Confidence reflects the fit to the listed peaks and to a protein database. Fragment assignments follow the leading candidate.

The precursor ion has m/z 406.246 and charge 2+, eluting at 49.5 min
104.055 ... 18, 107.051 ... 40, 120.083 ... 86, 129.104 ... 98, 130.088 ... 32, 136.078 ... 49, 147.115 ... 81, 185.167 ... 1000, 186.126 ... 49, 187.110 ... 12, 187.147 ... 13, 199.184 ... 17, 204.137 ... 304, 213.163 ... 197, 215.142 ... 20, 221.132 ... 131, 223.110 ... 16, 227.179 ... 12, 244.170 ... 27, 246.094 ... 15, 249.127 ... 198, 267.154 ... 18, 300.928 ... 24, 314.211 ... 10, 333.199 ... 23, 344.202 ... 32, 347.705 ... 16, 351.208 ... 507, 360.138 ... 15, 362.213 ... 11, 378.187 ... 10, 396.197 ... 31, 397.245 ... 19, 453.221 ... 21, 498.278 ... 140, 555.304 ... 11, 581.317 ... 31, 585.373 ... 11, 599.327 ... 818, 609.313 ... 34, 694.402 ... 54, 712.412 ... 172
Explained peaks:
147.12 y(1)+
204.14 y(2)+
351.21 y(3)+
498.28 y(4)+
599.33 y(5)+
712.41 y(6)+
213.16 b(2)+
314.21 b(3)+
129.10 y(1)-H2O+
130.09 y(1)-NH3+
186.13 y(2)-H2O+
187.11 y(2)-NH3+
333.20 y(3)-H2O+
581.32 y(5)-H2O+
694.40 y(6)-H2O+
347.71 y(6)-H2O++
185.17 a(2)+
187.15 int. IT-CO
215.14 int. IT
221.13 int. TF-CO
249.13 int. TF
344.20 int. ITF-H2O
362.21 int. ITF
378.19 int. TFF-H2O
396.20 int. TFF
453.22 int. TFFG
120.08 imm F
Call: VITFFGK
Confidence: high
PTMs: none
Elemental formula: C41H62N8O9

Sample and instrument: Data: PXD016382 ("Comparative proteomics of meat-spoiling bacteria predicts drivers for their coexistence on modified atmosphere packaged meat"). Sample conditions: material: bacterial cells; medium: meat simulation medium; time: exponential growth phase. Proteolytic enzyme: trypsin. Instrument: Q Exactive HF-X, HCD.